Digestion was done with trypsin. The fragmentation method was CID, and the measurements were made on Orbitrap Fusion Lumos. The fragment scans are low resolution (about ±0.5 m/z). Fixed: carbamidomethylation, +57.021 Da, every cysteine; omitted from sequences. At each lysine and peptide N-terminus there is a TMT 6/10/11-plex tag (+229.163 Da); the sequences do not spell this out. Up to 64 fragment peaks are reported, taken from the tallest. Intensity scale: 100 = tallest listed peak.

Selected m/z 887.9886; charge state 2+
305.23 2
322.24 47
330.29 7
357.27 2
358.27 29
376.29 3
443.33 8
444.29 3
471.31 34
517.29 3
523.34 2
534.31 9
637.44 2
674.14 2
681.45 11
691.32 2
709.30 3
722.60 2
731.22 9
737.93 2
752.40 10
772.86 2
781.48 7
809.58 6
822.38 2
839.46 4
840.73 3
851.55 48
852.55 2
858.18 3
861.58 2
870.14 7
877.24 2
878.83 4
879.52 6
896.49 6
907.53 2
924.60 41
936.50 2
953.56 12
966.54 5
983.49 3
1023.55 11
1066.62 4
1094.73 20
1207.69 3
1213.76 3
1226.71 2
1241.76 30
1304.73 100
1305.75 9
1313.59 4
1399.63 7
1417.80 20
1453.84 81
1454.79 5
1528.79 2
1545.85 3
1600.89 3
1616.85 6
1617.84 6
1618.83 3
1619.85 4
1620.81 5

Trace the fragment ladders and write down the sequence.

The neutral mass of the precursor (m/z 887.9886, 2+) is 1773.963 Da.

Start at 19.018 (water plus a proton) and follow the y series from the C-terminus:
y2 322.24: +303.22 = a gap (could be F + R, or M(+15.99) + R, in either order)
y4 534.31: +212.07 = a gap (could be D + P, or L/I + V, in either order)
y6 752.40: +218.09 = a gap (could be A + F, or A + M(+15.99), or M + S, in either order)
y7 851.55: +99.15 = V
y8 966.54: +114.99 = D
y10 1207.69: +241.15 = a gap (could be L/I + Q, in either order)
y11 1304.73: +97.04 = P
y12 1417.80: +113.07 = L/I
Step from the final y ion to the whole peptide (MH+): 357.17 = Q with the terminal +229.16

b series, read from the N-terminus, beginning at a proton (1.007):
b1 358.27: +357.26 = Q with the terminal +229.16
b2 471.31: +113.04 = L/I
b? 809.58: +338.27 = a stretch of undetermined residues
b? 924.60: +115.02 = D
b? 1023.55: +98.95 = V
b? 1094.73: +71.18 = A
b? 1241.76: +147.03 = F
b? 1453.84: +212.08 = a gap (could be D + P, or L/I + V, in either order)
b? 1600.89: +147.05 = F
MH+ - H2O - last b ion: 156.07 = R

From these steps alone: QLP{241.15}DVAF{212.08}FR. I and L are not distinguished.

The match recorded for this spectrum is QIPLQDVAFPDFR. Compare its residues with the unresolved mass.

LQ accounts for the 241.15 gap (calc. 241.143).
PD accounts for the 212.08 gap (calc. 212.080).
The peptide's calculated mass is 1773.962 Da.

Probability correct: 0.99
Fragment matches: y11 at 1304.73; b11 at 1453.84; y7 at 851.55; y2 at 322.24; b6 at 924.60; b2 at 471.31; b9 at 1241.76; b1 at 358.27; y12 at 1417.80; b8 at 1094.73; y5 or b4 at 681.45; b7 at 1023.55; y6 at 752.40; y11 isotope at 1305.75; y4 at 534.31; a2 at 443.33; a1 at 330.29; a5 at 781.48; b5 at 809.58; y8 at 966.54; b11 isotope at 1454.79; a8 at 1066.62; y10 at 1207.69; y4-NH3 at 517.29; b12 at 1600.89; a9 at 1213.76; y2-NH3 at 305.23; b6-NH3 at 907.53; y7 isotope at 852.55